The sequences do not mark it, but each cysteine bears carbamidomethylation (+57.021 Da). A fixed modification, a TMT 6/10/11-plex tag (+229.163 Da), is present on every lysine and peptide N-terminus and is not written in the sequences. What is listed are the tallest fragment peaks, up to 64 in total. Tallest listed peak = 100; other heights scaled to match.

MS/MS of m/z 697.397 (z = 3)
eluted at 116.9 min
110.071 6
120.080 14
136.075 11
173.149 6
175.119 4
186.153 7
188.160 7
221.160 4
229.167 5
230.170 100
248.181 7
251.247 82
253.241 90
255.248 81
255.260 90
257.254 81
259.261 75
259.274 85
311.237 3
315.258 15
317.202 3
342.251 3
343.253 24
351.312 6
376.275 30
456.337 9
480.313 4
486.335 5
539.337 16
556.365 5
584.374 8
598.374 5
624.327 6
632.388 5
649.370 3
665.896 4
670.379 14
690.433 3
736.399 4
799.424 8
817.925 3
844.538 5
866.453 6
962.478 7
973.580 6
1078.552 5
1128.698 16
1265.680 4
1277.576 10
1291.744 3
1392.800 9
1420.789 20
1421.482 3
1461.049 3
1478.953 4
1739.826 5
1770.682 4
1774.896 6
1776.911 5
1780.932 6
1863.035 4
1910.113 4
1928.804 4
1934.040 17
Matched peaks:
  376.275 y1 +K
  539.337 y2 +Y
  670.379 y3 +M
  799.424 y4 +E
  962.478 y5 +Y
  1277.576 y8 +GEE
  817.925 y9++ +K
  343.253 b1 +L
  456.337 b2 +L
  1128.698 b6
  1291.744 b7 +Y
  1420.789 b8 +E
  315.258 a1
  1392.800 a8
  136.075 Imm-Y
  230.170 cleaved tag
Proposed sequence: LLKGEEYEMYK - near certain, 99%
Measured neutral mass: 2089.169 Da
Order not shown by the fragments: G4-E6

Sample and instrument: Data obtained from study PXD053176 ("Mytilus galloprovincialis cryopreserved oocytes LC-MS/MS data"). Organism: Mytilus galloprovincialis. The sample: material: oocytes; multiplexed conditions: seawater control, DMSO 1.5 M, ethylene glycol 1.5 M, each cryoprotectant with flash freezing or monitored slow freezing; fraction: 5. The digest was prepared with trypsin. MS used: LTQ Orbitrap Elite.